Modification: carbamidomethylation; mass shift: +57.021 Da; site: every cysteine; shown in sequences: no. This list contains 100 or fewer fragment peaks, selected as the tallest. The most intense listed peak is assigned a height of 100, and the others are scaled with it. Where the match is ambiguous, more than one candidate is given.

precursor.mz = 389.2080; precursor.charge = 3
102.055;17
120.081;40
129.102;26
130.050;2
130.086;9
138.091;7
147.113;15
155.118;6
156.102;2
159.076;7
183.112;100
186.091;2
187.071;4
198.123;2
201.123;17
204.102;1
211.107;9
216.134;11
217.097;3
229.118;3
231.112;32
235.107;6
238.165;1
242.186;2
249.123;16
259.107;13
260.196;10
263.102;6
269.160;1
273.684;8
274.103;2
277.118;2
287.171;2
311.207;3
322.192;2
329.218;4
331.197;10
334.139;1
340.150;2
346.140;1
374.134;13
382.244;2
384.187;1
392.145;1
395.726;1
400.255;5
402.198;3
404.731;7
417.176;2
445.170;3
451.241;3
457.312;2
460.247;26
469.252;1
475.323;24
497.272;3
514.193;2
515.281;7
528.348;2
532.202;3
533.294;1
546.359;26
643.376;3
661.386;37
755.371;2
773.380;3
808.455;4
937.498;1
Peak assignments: 102.055 = a1, 120.081 = Imm-F, 129.102 = y1-H2O, 130.086 = y1-NH3, 147.113 = y1, 159.076 = internal AS, 187.071 = internal DA, 198.123 = internal SK-H2O, 201.123 = a2, 211.107 = b2-H2O, 216.134 = internal SK, 229.118 = b2, 235.107 = internal FD-CO, 238.165 = y4^2, 242.186 = y2-H2O, 249.123 = internal EF-CO, 259.107 = internal EF-H2O, 260.196 = y2, 263.102 = internal FD, 269.160 = internal ASK-H2O, 273.684 = y5^2, 274.103 = internal DAS, 277.118 = internal EF, 287.171 = internal ASK, 311.207 = internal SKI-H2O, 322.192 = y6-H2O^2, 329.218 = internal SKI, 331.197 = y6^2, 334.139 = internal FDA, 340.150 = b3-H2O, 374.134 = internal EFD-H2O, 392.145 = internal EFD, 395.726 = y7-H2O^2, 400.255 = internal ASKI, 402.198 = internal DASK, 404.731 = y7^2, 457.312 = y4-H2O, 460.247 = y8-H2O^2, 469.252 = y8^2, 475.323 = y4, 528.348 = y5-H2O, 546.359 = y5, 643.376 = y6-H2O, 661.386 = y6, 808.455 = y7, 937.498 = y8
Leading candidate: EVEFDASKIK
Confidence in the match: 99%
Formula: C52H84N12O18; Matched intensity: 69%; Protein: Myosin light chain 3 (MYL3, P08590); Taxon: Homo sapiens; Precursor neutral mass: 1164.602 Da

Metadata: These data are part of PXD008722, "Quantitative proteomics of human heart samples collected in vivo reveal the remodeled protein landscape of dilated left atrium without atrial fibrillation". Sample from Homo sapiens. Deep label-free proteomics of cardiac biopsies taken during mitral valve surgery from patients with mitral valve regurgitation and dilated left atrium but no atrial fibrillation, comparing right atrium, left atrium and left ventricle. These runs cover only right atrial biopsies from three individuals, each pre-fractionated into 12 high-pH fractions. Sample details: material: right atrium biopsy; clinical group: mitral valve regurgitation; fraction: 9. Protease: trypsin. Acquired on Q Exactive with HCD.